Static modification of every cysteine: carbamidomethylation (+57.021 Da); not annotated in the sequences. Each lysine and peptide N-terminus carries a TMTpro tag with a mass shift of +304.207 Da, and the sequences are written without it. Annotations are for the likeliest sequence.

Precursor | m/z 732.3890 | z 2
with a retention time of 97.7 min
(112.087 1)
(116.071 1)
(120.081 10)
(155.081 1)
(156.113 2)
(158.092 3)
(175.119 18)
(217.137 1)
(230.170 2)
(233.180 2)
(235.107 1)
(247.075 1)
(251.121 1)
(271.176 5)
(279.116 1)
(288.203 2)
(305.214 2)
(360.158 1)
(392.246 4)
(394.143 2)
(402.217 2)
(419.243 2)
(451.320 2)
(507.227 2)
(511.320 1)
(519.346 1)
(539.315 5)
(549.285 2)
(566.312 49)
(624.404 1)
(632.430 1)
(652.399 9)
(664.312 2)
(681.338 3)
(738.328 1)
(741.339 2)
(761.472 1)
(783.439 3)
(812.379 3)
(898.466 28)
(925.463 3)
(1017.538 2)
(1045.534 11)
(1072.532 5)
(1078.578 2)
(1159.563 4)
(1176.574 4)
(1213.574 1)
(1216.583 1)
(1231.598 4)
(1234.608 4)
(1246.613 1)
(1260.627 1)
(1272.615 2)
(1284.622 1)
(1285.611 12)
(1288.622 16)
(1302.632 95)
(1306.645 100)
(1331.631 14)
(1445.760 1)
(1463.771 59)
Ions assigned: 1463.77 is prec; 566.31 is y4; 898.47 is b5; 175.12 is y1; 1045.53 is b6; 120.08 is imm F; 652.40 is b3; 1072.53 is y8; 539.32 is b2; 271.18 is y2-NH3; 1176.57 is b7; 392.25 is b1; 925.46 is y7; 783.44 is b4; 681.34 is y5; 158.09 is y1-NH3; 812.38 is y6; 1017.54 is a6; 394.14 is MDF internal; 288.20 is y2; 549.29 is y4-NH3; 402.22 is y3-NH3; 419.24 is y3; 664.31 is y5-NH3; 305.21 is cleaved tag; 507.23 is FLMD internal; 624.40 is a3; 112.09 is imm R-NH3; 511.32 is a2; 360.16 is LMD internal
Putative peptide: SFLMDFMLR (99%)
Elemental formula: C61[13C]7H107N13[15N]2O16S2 | Calculated mass: 1462.7637 Da | Precursor error: -0.2 ppm | Share of listed intensity explained: 47% | Bond coverage: 8 of 8

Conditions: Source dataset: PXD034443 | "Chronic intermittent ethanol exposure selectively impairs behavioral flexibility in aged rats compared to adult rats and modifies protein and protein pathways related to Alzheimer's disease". The origin of the sample is Rattus norvegicus. Protease: trypsin. Spectra were acquired on Q Exactive HF.